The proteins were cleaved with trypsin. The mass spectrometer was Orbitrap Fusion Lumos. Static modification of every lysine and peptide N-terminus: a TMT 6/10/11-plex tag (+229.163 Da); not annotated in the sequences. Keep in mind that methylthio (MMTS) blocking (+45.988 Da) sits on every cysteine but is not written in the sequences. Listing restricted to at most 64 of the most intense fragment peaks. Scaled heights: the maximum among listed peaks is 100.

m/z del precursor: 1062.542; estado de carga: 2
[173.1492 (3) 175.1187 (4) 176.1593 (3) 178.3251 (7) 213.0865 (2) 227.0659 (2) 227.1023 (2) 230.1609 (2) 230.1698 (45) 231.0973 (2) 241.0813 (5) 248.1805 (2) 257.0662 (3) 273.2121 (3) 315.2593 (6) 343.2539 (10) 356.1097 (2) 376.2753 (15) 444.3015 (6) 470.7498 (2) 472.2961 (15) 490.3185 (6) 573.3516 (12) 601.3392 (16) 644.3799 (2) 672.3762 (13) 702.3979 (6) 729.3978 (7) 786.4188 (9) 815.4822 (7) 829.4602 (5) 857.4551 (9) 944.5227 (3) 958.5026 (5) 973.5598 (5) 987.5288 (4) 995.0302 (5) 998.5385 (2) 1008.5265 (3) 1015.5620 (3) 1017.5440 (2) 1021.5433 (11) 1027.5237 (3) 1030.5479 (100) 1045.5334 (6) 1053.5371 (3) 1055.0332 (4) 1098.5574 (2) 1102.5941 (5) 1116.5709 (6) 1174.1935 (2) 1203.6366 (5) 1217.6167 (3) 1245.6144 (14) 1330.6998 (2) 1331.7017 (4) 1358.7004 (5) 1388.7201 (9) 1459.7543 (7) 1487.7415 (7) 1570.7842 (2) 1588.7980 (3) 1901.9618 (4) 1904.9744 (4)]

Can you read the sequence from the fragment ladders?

The neutral mass of the precursor (m/z 1062.542, 2+) is 2123.069 Da.

y ions read from the C-terminal end; the starting point is water plus a proton (19.018):
y1 376.2753: +357.2575 = K(+229.16)
y2 490.3185: +114.0432 = N
y(n) 1008.5265: +518.2080 = unidentified residues
MH+ minus the last y ion: 1115.55 = unidentified residues

The b ions, taken from the N-terminus, build up from a proton (1.007):
b1 343.2539: +342.2466 = L/I with the terminal +229.16
b2 472.2961: +129.0422 = E
b3 601.3392: +129.0431 = E
b4 672.3762: +71.0370 = A
b5 729.3978: +57.0216 = G
b6 786.4188: +57.0210 = G
b7 857.4551: +71.0363 = A
b8 958.5026: +101.0475 = T
b9 1045.5334: +87.0308 = S
b10 1116.5709: +71.0375 = A
b11 1245.6144: +129.0435 = maybe E
b12 1358.7004: +113.0860 = L/I
b13 1487.7415: +129.0411 = E
(MH+ - H2O) less the final b ion: 618.32 = unidentified residues

Across the two ladders, b 1487.7415 to the complement of y 490.3185: 147.02 = M(+15.99)

Combined: LEEAGGATSA<129.0435>LEM[Oxidation]NK. These steps give only the mass of each gap. Each L may be isoleucine.

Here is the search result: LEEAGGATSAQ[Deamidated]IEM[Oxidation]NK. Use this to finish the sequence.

129.0435: Q[Deamidated], 129.043 by calculation
The peptide's calculated mass is 2123.082 Da.

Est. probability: 0.99
Annotated peaks:
- 376.2753: y1 +K
- 490.3185: y2 +N
- 1008.5265: y6
- 343.2539: b1 +L
- 472.2961: b2 +E
- 601.3392: b3 +E
- 672.3762: b4 +A
- 729.3978: b5 +G
- 786.4188: b6 +G
- 857.4551: b7 +A
- 958.5026: b8 +T
- 1045.5334: b9 +S
- 1116.5709: b10 +A
- 1245.6144: b11 +Q[Deamidated]
- 1358.7004: b12 +I
- 1487.7415: b13 +E
- 573.3516: y3-CH4SO
- 702.3979: y4-CH4SO
- 815.4822: y5-CH4SO
- 944.5227: y6-CH4SO
- 1015.5620: y7-CH4SO
- 1102.5941: y8-CH4SO
- 1203.6366: y9-CH4SO
- 1331.7017: y11-CH4SO
- 1388.7201: y12-CH4SO
- 1588.7980: y14-CH4SO
- 1027.5237: b9-H2O
- 1098.5574: b10-H2O
- 1570.7842: b14-CH4SO
- 315.2593: a1
- 444.3015: a2
- 644.3799: a4
- 829.4602: a7
- 1017.5440: a9
- 1217.6167: a11
- 1330.6998: a12
- 1459.7543: a13
- 1030.5479: precursor-CH4SO++
- 1053.5371: precursor-H2O++
- 230.1698: cleaved tag